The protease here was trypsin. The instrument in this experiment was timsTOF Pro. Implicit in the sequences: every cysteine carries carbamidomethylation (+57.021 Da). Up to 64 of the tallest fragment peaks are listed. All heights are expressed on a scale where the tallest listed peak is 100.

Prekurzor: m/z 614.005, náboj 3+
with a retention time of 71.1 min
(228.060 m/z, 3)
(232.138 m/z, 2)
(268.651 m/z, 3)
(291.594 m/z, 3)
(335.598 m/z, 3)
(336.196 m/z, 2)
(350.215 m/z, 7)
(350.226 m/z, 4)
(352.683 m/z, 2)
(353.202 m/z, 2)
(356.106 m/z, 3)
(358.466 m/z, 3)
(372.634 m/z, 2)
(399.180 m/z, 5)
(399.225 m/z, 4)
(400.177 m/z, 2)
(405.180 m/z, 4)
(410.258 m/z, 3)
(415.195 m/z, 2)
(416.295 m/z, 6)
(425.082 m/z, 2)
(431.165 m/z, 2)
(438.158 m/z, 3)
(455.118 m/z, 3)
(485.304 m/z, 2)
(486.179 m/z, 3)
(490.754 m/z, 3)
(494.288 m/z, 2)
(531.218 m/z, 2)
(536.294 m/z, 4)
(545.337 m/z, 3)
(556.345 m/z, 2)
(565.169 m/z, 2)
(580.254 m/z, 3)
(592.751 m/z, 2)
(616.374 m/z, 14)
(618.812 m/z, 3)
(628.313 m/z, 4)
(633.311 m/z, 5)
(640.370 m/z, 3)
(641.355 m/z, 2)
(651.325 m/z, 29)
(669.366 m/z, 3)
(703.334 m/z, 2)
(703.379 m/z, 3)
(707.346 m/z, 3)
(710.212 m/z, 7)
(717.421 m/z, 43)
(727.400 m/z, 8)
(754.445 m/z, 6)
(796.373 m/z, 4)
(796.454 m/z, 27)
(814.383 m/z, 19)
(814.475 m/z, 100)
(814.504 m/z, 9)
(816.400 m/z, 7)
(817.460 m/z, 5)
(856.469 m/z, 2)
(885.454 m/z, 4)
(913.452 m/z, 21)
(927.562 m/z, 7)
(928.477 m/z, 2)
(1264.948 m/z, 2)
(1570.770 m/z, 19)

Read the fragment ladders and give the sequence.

In neutral form, the 3+ precursor at m/z 614.005 has a mass of 1838.993 Da.

The y series is read from the C-terminus and starts from water plus a proton (19.018):
y? 416.295: +397.277 = unidentified residues
y? 545.337: +129.042 = E
y? 616.374: +71.037 = A
y? 717.421: +101.047 = T
y? 814.475: +97.054 = P
y? 927.562: +113.087 = L/I
Taking the last y ion from MH+ leaves 912.44 = unidentified residues

Stepping through the b ions from the N-terminus, beginning from a proton (1.007):
b? 350.215: +349.208 = unidentified residues
b? 536.294: +186.079 = W
b? 651.325: +115.031 = D
b? 814.383: +163.058 = Y
b? 913.452: +99.069 = V

What the steps support is [349.208 Da]WDYVLPTAE[397.277 Da]; they leave the rest open. Each L may be isoleucine.

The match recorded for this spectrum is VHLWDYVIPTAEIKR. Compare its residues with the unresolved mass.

- VHL: calculated 349.211, observed 349.208
- IKR: calculated 397.280, observed 397.277
Peptide mass: 1839.004 Da (calculated).

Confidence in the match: secure
Annotated peaks:
m/z 268.651: b4^2+
m/z 350.215: b3
m/z 399.225: y7-NH3^2+
m/z 415.195: internal LWD
m/z 416.295: y3
m/z 536.294: b4
m/z 545.337: y4
m/z 616.374: y5
m/z 633.311: b5-H2O
m/z 651.325: b5
m/z 717.421: y6
m/z 796.373: b6-H2O
m/z 814.383: b6
m/z 814.475: y7
m/z 885.454: a7
m/z 913.452: b7
m/z 927.562: y8